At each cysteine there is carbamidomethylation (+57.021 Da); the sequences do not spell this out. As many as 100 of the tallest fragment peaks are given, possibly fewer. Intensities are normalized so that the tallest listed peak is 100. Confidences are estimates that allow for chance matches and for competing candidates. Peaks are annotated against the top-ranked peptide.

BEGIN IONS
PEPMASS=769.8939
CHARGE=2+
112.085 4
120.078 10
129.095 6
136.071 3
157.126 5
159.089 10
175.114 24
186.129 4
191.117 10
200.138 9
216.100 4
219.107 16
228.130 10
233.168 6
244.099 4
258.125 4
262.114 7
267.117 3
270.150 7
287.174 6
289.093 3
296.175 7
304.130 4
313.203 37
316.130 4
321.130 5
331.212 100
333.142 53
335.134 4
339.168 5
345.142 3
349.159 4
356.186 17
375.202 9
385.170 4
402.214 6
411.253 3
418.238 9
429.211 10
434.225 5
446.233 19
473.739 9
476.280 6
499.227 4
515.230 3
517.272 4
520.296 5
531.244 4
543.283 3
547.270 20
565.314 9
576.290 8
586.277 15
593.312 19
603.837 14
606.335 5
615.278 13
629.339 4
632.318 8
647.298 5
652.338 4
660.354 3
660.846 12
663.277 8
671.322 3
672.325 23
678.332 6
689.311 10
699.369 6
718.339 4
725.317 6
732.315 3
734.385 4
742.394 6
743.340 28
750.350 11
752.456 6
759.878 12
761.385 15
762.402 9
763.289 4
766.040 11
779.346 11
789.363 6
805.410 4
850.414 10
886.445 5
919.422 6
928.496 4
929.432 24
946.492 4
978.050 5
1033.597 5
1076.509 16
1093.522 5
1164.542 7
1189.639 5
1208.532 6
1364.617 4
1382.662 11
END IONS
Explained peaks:
175.114 y1
331.212 y2
632.318 y4
946.492 y7
473.739 y7++
547.270 y8++
660.846 y10++
734.385 y11++
219.107 b2
333.142 b3
446.233 b4
593.312 b5
850.414 b7
1093.522 b9
1208.532 b10
1364.617 b11
313.203 y2-H2O
615.278 y4-NH3
671.322 y5-H2O
672.325 y5-NH3
742.394 y6-H2O
743.340 y6-NH3
929.432 y7-NH3
652.338 y10-NH3++
316.130 b3-NH3
429.211 b4-NH3
576.290 b5-NH3
1076.509 b9-NH3
191.117 a2
418.238 a4
565.314 a5
761.385 prec-NH3++
200.138 int. NL-CO
228.130 int. NL
258.125 int. WA
262.114 int. FN
375.202 int. FNL
515.230 int. GWDR
112.085 Imm-R-NH3
120.078 Imm-F
159.089 Imm-W
Top candidate: AFNLFWAGWDRR (near certain, 99%)
Modifications: none; Formula: C74H99N21O16; Precursor mass error: +10.0 ppm; Bonds covered: 10 of 11; Measured neutral mass: 1537.773 Da; Peptide ends: one end was not made by the enzyme; Order taken from the database: W6-A7

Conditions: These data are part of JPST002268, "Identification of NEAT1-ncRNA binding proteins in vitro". Origin (species): Homo sapiens. 293T cell lysate incubated with NEAT1 RNA fragments; RNA pull-down of associated proteins; protein identification by LC-MS/MS on a QSTAR instrument. Recorded for this sample: strain: HEK293T; material: cell lysate; method: QSTAR LC-MS/MS. Protein cleavage by trypsin.